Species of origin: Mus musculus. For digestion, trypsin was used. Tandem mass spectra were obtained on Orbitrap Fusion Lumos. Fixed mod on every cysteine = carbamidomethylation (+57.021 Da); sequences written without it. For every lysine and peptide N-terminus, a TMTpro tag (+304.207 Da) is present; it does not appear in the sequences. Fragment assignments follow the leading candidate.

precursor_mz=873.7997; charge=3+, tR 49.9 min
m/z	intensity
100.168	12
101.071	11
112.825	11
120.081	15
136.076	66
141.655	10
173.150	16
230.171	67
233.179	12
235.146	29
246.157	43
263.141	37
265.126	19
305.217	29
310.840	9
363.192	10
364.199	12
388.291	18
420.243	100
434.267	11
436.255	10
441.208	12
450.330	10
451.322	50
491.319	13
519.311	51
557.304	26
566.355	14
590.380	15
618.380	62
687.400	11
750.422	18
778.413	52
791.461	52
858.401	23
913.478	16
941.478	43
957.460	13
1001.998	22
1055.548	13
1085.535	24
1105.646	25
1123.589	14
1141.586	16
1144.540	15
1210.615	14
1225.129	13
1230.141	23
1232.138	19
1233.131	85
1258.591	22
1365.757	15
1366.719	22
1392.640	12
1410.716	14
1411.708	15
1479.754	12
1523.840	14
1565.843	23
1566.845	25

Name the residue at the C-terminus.
Lysine, i.e. K.

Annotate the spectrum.
y1 +K at 451.322, y2 +D at 566.355, y4 +PQ at 791.461, y11 at 1565.843, b1 +D at 420.243, b2 +V at 519.311, b3 +V at 618.380, b4 +C at 778.413, b5 +Y at 941.478, b7 +LS at 1141.586, b7-H2O at 1123.589, a2 at 491.319, a3 at 590.380, a4 at 750.422, a5 at 913.478, imm(Q) at 101.071, imm(Y) at 136.076, cleaved tag at 305.217, y11 iso1 at 1566.845

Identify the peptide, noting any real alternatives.
- DVVCYLSLMETGRPQDK [0.99]

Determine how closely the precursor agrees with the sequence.
Against the calculated m/z of 873.7971, the error is +3.0 ppm.

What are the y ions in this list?
y1, y2, y4 and y11.

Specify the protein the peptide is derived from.
Diacylglycerol kinase gamma (Dgkg, Q91WG7), residues 160 to 176.